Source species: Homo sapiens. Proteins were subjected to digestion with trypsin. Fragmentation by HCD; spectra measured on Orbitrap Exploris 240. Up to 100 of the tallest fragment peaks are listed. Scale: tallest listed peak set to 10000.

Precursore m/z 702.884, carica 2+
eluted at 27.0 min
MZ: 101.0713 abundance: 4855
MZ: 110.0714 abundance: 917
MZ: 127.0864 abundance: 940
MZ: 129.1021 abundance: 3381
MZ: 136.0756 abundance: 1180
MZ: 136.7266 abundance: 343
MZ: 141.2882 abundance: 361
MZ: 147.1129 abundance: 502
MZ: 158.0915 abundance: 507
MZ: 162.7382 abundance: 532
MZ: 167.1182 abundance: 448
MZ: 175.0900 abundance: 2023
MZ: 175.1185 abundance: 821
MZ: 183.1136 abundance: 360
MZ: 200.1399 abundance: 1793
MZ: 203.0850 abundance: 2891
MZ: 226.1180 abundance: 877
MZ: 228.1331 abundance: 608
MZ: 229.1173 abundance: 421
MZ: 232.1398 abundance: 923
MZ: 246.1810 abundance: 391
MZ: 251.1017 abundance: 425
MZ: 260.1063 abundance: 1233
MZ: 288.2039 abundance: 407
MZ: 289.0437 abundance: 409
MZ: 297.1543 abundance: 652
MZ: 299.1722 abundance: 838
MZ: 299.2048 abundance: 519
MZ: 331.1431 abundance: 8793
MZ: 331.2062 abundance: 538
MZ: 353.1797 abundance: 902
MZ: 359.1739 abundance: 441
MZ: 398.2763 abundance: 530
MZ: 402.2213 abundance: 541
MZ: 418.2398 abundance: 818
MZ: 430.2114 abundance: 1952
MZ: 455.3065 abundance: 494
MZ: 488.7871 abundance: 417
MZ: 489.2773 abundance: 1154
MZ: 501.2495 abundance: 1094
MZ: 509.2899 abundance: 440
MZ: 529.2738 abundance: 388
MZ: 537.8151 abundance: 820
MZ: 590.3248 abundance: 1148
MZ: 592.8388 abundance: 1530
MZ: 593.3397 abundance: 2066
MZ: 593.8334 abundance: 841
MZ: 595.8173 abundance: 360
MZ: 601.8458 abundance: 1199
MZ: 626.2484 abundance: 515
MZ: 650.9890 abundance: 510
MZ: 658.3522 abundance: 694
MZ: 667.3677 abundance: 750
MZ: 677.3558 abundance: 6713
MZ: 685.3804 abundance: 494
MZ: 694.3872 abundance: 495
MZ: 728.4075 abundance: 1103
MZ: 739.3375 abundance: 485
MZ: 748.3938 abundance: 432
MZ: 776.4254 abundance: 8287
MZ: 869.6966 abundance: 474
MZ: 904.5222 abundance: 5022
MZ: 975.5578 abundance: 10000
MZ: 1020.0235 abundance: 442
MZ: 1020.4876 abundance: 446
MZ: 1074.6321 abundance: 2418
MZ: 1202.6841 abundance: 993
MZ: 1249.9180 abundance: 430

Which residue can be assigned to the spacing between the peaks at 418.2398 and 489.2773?
The observed gap, 71.0375, agrees with the residue mass of alanine (A), 71.0371.

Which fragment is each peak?
175.1185: y1 +R, 232.1398: y2 +G, 331.2062: y3 +V, 418.2398: y4 +S, 489.2773: y5 +A, 590.3248: y6 +T, 677.3558: y7 +S, 776.4254: y8 +V, 904.5222: y9 +K, 975.5578: y10 +A, 1074.6321: y11 +V, 537.8151: y11^2, 1202.6841: y12 +Q, 601.8458: y12^2, 667.3677: y13^2 +M, 203.0850: b2 +AM, 331.1431: b3 +Q, 430.2114: b4 +V, 501.2495: b5 +A, 728.4075: b7 +KV, 158.0915: y1-NH3, 592.8388: y12-H2O^2, 529.2738: b11-NH3^2, 175.0900: a2, 200.1399: AK internal, 228.1331: QV internal, 260.1063: MQ internal, 299.1722: QVA internal, 299.2048: VAK internal, 359.1739: MQV internal, 398.2763: VAKV internal, 101.0713: immonium Q, 593.3397: y12-H2O^2 iso1

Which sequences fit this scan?
AMQVAKVSTASVGR
Confidence: firm
Not ruled out: none close

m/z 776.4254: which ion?
That's y8 at m/z 776.4254, in other words the last 8 residues (VSTASVGR), charge 1+.

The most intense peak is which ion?
At m/z 975.5578 the ion is y10, which denotes the last 10 residues (AKVSTASVGR), charge 1+.

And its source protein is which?
Ribosome biogenesis regulatory protein homolog (RRS1, Q15050), residues 221 to 234.